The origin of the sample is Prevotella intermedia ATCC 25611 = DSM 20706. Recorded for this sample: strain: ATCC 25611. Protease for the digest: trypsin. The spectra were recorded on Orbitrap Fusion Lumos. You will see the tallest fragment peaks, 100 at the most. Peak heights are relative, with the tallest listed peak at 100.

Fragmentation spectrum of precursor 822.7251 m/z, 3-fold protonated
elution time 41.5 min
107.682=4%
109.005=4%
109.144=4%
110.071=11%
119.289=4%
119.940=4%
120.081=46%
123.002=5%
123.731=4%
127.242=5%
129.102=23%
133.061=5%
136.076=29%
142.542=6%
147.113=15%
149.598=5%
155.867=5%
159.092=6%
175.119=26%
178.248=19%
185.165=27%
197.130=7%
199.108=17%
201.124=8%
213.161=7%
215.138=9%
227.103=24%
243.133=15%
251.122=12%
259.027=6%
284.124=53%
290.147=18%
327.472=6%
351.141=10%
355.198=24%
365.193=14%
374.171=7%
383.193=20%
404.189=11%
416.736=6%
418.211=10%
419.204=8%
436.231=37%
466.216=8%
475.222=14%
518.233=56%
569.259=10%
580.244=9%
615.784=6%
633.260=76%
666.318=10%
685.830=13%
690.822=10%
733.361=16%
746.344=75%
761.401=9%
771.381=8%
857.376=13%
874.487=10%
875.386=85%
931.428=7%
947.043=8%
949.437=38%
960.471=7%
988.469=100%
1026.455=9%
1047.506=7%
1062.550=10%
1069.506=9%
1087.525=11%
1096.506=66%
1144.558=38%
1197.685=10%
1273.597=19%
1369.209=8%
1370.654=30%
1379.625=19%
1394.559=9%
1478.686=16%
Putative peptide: LNHAPEATDFPEGVIELN[+0.9840]NNDR, strong
Mods: deamidation on N18 | Monoisotopic mass: 2465.1459 Da | Precursor mass error: +3.1 ppm | Bond coverage: 16 of 21 | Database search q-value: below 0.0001 | Neutral mass: 2465.153 Da | Residues whose order the peaks leave open: L1-H3, P5-A7, T8-D9
Peak labels: 110.071 imm. H | 120.081 imm. F | 175.119 y1 | 185.165 internal VI-CO | 199.108 internal PE-CO | 213.161 internal VI | 215.138 internal IE-CO | 227.103 internal PE | 243.133 internal IE | 284.124 internal PEG | 290.147 y2 | 365.193 b3 | 374.171 internal FPE | 383.193 internal PEGV | 404.189 y3 | 419.204 b4-NH3 | 436.231 b4 | 466.216 b9-H2O++ | 475.222 b9++ | 518.233 y4 | 633.260 y5 | 685.830 y12++ | 733.361 b7 | 746.344 y6 | 857.376 y7-H2O | 875.386 y7 | 931.428 b9-H2O | 949.437 b9 | 988.469 y8 | 1096.506 b10 | 1144.558 y10 | 1273.597 y11 | 1370.654 y12 | 1379.625 b13 | 1478.686 b14